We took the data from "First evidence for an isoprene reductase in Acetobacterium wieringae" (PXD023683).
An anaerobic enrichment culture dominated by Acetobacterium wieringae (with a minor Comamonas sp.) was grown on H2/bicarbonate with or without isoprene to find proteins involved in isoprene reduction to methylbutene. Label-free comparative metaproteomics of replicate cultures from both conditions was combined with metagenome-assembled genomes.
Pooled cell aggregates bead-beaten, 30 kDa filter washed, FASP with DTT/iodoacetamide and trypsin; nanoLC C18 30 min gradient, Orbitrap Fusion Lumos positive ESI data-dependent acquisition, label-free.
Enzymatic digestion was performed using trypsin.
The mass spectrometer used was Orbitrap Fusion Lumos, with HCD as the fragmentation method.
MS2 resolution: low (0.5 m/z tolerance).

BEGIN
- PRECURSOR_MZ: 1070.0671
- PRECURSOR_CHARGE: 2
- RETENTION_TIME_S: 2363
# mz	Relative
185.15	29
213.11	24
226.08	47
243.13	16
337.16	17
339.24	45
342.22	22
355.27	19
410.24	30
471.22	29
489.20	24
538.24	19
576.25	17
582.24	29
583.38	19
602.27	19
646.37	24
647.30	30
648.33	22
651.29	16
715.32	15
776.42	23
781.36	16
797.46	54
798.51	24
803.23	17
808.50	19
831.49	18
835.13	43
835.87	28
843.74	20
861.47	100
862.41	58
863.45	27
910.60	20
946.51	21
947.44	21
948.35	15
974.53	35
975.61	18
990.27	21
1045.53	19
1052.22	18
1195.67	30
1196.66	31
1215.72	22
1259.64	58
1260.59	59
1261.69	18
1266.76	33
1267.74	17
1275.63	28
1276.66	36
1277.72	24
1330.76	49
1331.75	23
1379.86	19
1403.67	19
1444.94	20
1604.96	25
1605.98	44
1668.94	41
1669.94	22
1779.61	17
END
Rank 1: VIEEPQLAGDILPM(ox)DELLK (99%)
Modifications: oxidation on M14
Bonds covered: 7 of 18
Neutral mass: 2138.120 Da
Fragment annotation: 185.15 [a2], 213.11 [b2], 342.22 [b3], 355.27 [y3-18], 471.22 [b4], 835.13 [y15^2], 861.47 [y7], 862.41 [y7+i], 974.53 [y8], 975.61 [y8+i], 1259.64 [y11], 1330.76 [y12], 1331.75 [y12+i], 1668.94 [y15], 1669.94 [y15+i]